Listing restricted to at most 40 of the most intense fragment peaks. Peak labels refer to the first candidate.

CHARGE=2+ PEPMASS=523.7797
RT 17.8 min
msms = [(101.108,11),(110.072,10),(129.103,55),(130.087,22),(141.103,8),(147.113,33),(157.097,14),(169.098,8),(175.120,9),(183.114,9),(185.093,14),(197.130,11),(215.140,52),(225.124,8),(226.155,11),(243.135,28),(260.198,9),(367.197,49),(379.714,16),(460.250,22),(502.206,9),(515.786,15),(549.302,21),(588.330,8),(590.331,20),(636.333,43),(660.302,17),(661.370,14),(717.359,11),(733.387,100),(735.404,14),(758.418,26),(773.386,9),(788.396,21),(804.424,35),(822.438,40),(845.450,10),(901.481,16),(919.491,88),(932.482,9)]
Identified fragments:
- 175.120: y1
- 215.140: a2
- 225.124: b2-H2O
- 243.135: b2
- 367.197: y7^2
- 549.302: y5
- 636.333: y6
- 733.387: y7
- 804.424: y8
Ranked matches:
- ELAPSSSLSR - 99%
Mods: none; Precursor mass error: +4.3 ppm; Protein match: Uncharacterized protein YFR035W-A (YFR035W-A, P9WEJ4); Species: Saccharomyces cerevisiae; Neutral mass: 1045.545 Da
Likely also present: LSSPATLNSR/2 at m/z 523.29, with y5 590.331, y6 661.370, y7 758.418, y8 845.450, y9 932.482

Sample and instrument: The sample analysed here came from Saccharomyces cerevisiae. Sample conditions: material: mitochondria; genotype: fmp40 deletion; method: Orbitrap Exploris 480, DDA positive mode. Enzyme used for proteolysis: trypsin. The data were collected using HCD fragmentation.